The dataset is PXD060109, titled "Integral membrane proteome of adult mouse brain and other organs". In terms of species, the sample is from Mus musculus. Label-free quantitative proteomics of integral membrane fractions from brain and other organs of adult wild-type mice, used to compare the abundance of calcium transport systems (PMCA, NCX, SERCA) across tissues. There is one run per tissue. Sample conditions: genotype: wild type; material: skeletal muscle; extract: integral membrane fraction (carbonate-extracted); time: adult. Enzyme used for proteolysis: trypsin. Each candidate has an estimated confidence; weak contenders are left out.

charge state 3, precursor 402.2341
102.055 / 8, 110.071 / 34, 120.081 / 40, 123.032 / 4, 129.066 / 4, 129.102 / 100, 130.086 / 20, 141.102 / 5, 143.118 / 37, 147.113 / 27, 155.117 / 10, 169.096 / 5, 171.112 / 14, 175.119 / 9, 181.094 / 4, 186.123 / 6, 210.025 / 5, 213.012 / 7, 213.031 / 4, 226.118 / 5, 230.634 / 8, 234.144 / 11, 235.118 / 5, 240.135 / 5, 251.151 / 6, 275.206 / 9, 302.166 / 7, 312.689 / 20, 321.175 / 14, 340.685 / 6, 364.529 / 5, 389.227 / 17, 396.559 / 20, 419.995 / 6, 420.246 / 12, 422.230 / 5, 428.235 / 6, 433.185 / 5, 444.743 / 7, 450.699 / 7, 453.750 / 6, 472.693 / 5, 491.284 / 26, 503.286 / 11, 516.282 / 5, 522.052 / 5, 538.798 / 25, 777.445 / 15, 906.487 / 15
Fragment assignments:
m/z 102.055: imm(E)
m/z 129.102: y1-H2O
m/z 130.086: y1-NH3
m/z 141.102: b3-H2O++
m/z 147.113: y1
m/z 234.144: y2
m/z 321.175: y3
m/z 389.227: y7++
m/z 396.559: precursor-NH3+++
m/z 420.246: y4
m/z 444.743: y8-H2O++
m/z 453.750: y8++
m/z 491.284: y5
m/z 503.286: y9++
m/z 538.798: y10++
m/z 777.445: y7
m/z 906.487: y8
Top hit: KAVETK[+57.0215]AVSSK
Est. probability: 75%
Measured neutral mass: 1203.680 Da